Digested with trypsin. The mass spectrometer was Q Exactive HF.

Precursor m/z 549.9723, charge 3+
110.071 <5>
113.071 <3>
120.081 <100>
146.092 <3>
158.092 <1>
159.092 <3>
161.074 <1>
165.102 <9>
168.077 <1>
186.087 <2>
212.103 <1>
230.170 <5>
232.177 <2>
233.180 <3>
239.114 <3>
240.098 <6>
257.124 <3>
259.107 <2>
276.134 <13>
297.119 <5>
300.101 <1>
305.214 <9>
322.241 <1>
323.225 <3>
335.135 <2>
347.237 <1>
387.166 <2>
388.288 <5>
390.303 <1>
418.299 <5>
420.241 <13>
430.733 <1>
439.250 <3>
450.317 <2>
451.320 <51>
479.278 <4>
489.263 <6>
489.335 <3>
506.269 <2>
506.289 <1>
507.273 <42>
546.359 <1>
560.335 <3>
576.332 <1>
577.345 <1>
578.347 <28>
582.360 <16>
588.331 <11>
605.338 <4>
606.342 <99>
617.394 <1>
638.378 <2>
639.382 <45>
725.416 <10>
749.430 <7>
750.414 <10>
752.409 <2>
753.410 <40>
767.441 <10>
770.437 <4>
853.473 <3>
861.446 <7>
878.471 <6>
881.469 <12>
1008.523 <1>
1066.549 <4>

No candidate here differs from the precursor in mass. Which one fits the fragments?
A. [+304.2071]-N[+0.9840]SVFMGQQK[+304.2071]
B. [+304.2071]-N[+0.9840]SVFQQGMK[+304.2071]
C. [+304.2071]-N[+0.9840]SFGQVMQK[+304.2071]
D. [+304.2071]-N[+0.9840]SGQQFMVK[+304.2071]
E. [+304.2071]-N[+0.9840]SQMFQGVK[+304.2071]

[+304.2071]-N[+0.9840]SVFQQGMK[+304.2071], option B. Tally of matched b and y ions: 5 for A, 10 for B, 3 for C, 3 for D and 3 for E.

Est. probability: 99%
Annotation: imm. F = 120.081; internal QG-CO = 158.092; internal QG = 186.087; internal QQ = 257.124; internal FQ = 276.134; whole tag = 305.214; b1 = 420.241; y1 = 451.320; a2 = 479.278; b2-H2O = 489.263; b2 = 507.273; a3 = 578.347; y2 = 582.360; b3-H2O = 588.331; b3 = 606.342; y3 = 639.382; a4 = 725.416; y4-H2O = 749.430; y4-NH3 = 750.414; b4 = 753.410; y4 = 767.441; a5 = 853.473; y5-NH3 = 878.471; b5 = 881.469; b7 = 1066.549